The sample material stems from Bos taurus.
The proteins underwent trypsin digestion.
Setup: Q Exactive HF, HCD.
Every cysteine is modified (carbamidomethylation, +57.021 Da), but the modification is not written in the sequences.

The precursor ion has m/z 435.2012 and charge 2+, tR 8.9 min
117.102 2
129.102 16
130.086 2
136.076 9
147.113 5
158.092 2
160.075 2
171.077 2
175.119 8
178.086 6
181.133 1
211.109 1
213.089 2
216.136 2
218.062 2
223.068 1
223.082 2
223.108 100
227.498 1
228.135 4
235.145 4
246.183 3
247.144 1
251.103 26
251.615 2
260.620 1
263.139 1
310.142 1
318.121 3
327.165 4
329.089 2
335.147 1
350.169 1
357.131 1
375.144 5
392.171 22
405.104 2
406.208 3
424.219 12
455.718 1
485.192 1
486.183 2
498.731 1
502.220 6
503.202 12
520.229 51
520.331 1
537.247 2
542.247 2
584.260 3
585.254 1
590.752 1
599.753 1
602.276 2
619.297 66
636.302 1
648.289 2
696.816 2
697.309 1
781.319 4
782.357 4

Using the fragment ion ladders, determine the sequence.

The precursor ion at m/z 435.2012 carries charge 2+, so its neutral mass is 868.388 Da.

y ladder, starting at 19.018 for water plus a proton, read from the C-terminus:
y1 175.119: +156.101 = R
y2 335.147: +160.028 = C(+57.02)
y3 392.171: +57.024 = G
y4 520.229: +128.058 = Q
y5 619.297: +99.068 = V
y6 782.357: +163.060 = Y
Remaining mass between the last y ion and MH+: 87.04 = S

b series from the N-terminal end, starting value H+ (1.007):
b2 251.103: +250.096 = perhaps S + Y (order unknown)
b3 350.169: +99.066 = V

Spectrum assigned to SYVQGCR (calc. 868.386 Da).

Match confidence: firm
Peak annotations:
136.08 imm. Y
158.09 y1-NH3+
175.12 y1+
223.11 a2+
228.14 internal VQ
235.15 internal YV-CO
251.10 b2+
260.62 y4++
263.14 internal YV
318.12 y2-NH3+
335.15 y2+
350.17 b3+
375.14 y3-NH3+
392.17 y3+
502.22 y4-H2O+
503.20 y4-NH3+
520.23 y4+
602.28 y5-NH3+
619.30 y5+
782.36 y6+